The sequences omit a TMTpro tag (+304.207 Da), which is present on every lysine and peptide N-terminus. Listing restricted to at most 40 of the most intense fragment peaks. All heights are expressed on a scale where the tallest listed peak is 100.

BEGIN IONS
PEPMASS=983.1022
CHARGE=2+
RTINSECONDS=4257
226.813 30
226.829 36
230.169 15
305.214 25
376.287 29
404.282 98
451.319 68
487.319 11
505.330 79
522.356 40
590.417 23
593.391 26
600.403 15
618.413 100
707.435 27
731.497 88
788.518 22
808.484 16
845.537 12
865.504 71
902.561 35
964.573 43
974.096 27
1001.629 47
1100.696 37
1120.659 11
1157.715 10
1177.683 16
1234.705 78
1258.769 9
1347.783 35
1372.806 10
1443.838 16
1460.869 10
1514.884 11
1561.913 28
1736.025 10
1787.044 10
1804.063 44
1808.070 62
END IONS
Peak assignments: 305.214 [tag ion] | 376.287 [a1] | 404.282 [b1] | 451.319 [y1] | 487.319 [b2-H2O] | 505.330 [b2] | 522.356 [y2] | 590.417 [a3] | 593.391 [y3] | 600.403 [b3-H2O] | 618.413 [b3] | 707.435 [y4] | 731.497 [b4] | 788.518 [b5] | 808.484 [y5] | 845.537 [b6] | 865.504 [y6] | 902.561 [b7] | 964.573 [y7] | 974.096 [p-H2O++] | 1001.629 [b8] | 1100.696 [b9] | 1120.659 [y9] | 1157.715 [b10] | 1177.683 [y10] | 1234.705 [y11] | 1258.769 [b11] | 1347.783 [y12] | 1372.806 [b12] | 1443.838 [b13] | 1460.869 [y13] | 1514.884 [b14] | 1561.913 [y14]
Likeliest peptide: VTIIGGGVVGTNAAK (0.99)
PTMs: only the fixed ones | Monoisotopic mass: 1964.1916 Da | Precursor error: -0.9 ppm | Matched intensity: 85% | Bond coverage: 14 of 14 | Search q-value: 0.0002 | Organism: Bdellovibrio bacteriovorus | Observed mass: 1964.190 Da | Residues the ladder does not order: none

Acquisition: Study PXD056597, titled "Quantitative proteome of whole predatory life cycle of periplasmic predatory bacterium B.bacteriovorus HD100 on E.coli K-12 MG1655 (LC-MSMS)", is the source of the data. The material is from Bdellovibrio bacteriovorus HD100. Experimental condition: strain: HD100 and K-12 MG1655; material: cell pellet; genotype: wild type; medium: Ca/HEPES buffer. The sample was digested using trypsin. Spectra were acquired on Orbitrap Fusion Lumos.